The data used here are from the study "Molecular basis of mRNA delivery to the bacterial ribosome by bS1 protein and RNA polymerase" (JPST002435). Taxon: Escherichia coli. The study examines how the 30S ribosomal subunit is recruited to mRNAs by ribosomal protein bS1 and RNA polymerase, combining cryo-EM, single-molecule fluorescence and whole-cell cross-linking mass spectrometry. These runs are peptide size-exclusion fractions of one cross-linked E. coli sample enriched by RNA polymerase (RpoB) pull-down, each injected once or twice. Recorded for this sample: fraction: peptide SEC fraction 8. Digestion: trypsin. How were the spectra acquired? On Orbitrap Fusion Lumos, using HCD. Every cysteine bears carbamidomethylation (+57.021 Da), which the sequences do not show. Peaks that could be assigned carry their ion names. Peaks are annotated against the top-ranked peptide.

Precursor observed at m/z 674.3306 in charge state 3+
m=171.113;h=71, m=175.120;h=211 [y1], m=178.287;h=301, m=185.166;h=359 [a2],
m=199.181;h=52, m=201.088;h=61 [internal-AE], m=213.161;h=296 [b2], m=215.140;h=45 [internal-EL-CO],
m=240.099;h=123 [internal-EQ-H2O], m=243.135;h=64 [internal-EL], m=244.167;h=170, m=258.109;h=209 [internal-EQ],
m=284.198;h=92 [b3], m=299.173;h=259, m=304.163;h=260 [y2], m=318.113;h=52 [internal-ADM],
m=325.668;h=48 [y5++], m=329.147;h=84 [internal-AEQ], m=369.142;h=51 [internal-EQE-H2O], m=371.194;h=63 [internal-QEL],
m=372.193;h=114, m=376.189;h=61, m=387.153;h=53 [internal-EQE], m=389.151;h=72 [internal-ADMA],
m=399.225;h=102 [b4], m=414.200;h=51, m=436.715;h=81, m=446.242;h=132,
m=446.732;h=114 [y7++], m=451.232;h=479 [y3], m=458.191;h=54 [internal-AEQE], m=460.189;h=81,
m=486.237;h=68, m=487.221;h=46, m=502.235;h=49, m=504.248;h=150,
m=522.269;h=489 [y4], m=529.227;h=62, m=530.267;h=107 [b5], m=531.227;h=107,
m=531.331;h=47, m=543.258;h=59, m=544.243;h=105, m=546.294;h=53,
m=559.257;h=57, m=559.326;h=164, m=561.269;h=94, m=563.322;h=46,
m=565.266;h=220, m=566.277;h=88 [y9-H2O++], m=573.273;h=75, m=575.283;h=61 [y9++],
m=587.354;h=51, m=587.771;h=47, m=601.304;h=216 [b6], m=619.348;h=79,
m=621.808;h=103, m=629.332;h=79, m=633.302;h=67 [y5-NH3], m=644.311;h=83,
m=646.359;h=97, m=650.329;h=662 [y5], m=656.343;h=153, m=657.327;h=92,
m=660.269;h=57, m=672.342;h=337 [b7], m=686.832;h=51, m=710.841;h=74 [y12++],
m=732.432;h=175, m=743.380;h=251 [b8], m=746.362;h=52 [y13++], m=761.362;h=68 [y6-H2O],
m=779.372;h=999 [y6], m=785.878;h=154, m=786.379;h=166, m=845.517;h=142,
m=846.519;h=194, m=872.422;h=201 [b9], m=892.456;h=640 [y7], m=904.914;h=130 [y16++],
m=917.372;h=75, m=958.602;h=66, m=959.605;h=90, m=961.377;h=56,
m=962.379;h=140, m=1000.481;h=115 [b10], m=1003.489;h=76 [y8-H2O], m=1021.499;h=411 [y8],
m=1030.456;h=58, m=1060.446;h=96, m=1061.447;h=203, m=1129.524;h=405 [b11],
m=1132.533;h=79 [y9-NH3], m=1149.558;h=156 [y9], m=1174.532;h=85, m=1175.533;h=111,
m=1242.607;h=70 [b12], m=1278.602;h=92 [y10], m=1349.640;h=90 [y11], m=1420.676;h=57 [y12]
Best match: VLADMAAAEQELEQAFER 99%
Calculated monoisotopic mass: 2019.9572 Da
Error: +6.3 ppm
Share of listed intensity explained: 62%
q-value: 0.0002
Species: Escherichia coli
Observed mass: 2019.970 Da